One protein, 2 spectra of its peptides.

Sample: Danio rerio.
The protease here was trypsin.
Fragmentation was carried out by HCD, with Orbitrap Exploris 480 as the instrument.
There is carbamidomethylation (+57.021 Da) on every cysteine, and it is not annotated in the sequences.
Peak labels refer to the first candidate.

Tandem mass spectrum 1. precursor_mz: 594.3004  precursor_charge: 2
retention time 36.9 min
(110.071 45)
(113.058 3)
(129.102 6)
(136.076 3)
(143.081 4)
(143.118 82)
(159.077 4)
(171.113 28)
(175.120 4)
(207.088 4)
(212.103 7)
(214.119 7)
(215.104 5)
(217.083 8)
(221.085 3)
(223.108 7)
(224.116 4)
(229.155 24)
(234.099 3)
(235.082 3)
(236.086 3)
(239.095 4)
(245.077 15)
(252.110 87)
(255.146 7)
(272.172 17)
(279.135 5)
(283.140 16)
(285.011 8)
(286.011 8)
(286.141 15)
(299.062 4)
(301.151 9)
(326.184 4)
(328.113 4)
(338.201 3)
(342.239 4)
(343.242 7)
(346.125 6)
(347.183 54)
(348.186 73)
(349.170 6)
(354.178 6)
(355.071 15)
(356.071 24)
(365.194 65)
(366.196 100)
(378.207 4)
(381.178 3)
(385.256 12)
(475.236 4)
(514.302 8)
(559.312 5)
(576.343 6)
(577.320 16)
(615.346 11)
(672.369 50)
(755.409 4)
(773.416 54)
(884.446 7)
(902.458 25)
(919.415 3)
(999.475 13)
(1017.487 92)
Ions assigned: [(175.120, "y1 +R"), (272.172, "y2 +P"), (385.256, "y3 +L"), (514.302, "y4 +E"), (615.346, "y5 +T"), (672.369, "y6 +G"), (773.416, "y7 +T"), (902.458, "y8 +E"), (1017.487, "y9 +D"), (171.113, "b2 +AV"), (286.141, "b3 +D"), (255.146, "y2-NH3"), (755.409, "y7-H2O"), (378.207, "y7-H2O 2+"), (884.446, "y8-H2O"), (999.475, "y9-H2O"), (143.118, "a2"), (328.113, "DET-H2O internal"), (346.125, "DET internal")]
Sequence: AVDETGTELPR
Confidence: almost certain
Alternative assignments: none found

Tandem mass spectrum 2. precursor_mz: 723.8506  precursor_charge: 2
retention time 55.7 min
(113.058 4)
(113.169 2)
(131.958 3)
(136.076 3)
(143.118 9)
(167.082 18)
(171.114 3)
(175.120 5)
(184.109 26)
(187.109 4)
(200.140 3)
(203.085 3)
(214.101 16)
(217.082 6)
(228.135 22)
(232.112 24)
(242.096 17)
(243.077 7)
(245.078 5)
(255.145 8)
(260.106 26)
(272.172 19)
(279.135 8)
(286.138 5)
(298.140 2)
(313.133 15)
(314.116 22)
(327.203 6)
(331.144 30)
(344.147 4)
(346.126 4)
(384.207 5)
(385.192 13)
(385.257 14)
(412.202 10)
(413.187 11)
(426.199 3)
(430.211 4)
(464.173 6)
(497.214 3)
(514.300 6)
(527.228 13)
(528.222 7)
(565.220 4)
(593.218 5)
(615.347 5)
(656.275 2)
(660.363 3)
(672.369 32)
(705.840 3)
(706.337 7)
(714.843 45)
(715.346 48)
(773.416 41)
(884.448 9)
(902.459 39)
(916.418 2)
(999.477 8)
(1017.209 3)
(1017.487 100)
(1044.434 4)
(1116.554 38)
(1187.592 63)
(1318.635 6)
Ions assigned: [(175.120, "y1 +R"), (272.172, "y2 +P"), (385.257, "y3 +L"), (514.300, "y4 +E"), (615.347, "y5 +T"), (672.369, "y6 +G"), (773.416, "y7 +T"), (902.459, "y8 +E"), (1017.487, "y9 +D"), (1116.554, "y10 +V"), (1187.592, "y11 +A"), (1318.635, "y12 +M"), (260.106, "b2 +QM"), (331.144, "b3 +A"), (430.211, "b4 +V"), (255.145, "y2-NH3"), (884.448, "y8-H2O"), (999.477, "y9-H2O"), (242.096, "b2-H2O"), (243.077, "b2-NH3"), (313.133, "b3-H2O"), (314.116, "b3-NH3"), (412.202, "b4-H2O"), (413.187, "b4-NH3"), (527.228, "b5-H2O"), (656.275, "b6-H2O"), (1044.434, "b10-H2O"), (232.112, "a2"), (714.843, "p-H2O 2+"), (143.118, "AV-CO internal"), (171.114, "AV internal"), (203.085, "MA internal"), (217.082, "DE-CO internal"), (245.078, "DE internal"), (286.138, "AVD internal"), (344.147, "VDE internal"), (346.126, "DET internal"), (715.346, "p-H2O 2+ isotope")]
Sequence: QMAVDETGTELPR
Confidence: almost certain
Alternative assignments: none found

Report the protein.
Aminopeptidase (anpepb.1, A4FUN4).

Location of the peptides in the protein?
QMAVDETGTELPR (521-533), AVDETGTELPR (523-533).

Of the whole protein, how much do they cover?
1%, that is 13 of 965 residues.